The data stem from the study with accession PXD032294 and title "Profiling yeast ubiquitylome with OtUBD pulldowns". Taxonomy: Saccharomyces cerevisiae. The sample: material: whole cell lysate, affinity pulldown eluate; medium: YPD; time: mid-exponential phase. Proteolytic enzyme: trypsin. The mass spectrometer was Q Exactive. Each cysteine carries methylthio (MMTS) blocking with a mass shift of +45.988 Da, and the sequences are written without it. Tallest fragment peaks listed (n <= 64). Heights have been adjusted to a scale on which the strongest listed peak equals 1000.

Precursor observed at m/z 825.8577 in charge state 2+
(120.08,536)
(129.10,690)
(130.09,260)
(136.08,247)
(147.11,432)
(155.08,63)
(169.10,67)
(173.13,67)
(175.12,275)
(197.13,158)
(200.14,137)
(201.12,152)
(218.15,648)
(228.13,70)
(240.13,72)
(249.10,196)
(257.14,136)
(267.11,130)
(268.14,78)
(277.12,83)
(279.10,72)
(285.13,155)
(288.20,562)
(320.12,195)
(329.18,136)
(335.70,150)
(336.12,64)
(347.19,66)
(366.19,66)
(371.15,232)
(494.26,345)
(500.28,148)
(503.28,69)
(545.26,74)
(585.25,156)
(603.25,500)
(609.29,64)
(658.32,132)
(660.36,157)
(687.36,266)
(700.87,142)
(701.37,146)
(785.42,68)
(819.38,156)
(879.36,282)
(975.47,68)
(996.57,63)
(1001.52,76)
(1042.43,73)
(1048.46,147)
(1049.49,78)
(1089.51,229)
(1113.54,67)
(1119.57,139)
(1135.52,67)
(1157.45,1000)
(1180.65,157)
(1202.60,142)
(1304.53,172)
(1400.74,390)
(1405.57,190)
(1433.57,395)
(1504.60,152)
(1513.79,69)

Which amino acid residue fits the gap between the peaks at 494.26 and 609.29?
Gap of 115.03 observed, consistent with residue mass 115.03 for aspartate (D).

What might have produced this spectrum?
[-17.0265]-QRYGDFEYDFEAK [near certain, 99%]

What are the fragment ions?
147.11 y1, 218.15 y2, 347.19 y3, 494.26 y4, 609.29 y5, 1048.46 y8, 268.14 b2, 603.25 b5, 879.36 b7, 1042.43 b8, 1157.45 b9, 1304.53 b10, 1433.57 b11, 1504.60 b12, 129.10 y1-18, 130.09 y1-17, 200.14 y2-18, 201.12 y2-17, 329.18 y3-18, 1405.57 a11, 277.12 int(FE), 279.10 int(YD), 320.12 int(GDF), 336.12 int(YGD), 120.08 imm(F), 136.08 imm(Y)